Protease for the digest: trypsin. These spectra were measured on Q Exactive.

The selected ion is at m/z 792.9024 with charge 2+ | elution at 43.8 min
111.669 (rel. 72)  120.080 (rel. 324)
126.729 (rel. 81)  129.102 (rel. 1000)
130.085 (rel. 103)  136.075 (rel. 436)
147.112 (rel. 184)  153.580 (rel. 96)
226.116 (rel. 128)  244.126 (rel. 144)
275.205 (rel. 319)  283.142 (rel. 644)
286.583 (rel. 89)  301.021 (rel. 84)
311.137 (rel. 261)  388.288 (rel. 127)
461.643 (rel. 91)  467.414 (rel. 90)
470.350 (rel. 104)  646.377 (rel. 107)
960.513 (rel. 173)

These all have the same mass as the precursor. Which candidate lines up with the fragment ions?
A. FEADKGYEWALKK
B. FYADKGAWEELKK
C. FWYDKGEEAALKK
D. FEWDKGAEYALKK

B - FYADKGAWEELKK.

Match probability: 0.99
Ion assignments:
mz,ion
120.08,Imm-F
129.10,y1-H2O
130.09,y1-NH3
136.08,Imm-Y
147.11,y1
244.13,int DK
275.21,y2
283.14,a2
311.14,b2
388.29,y3
646.38,y5
960.51,y8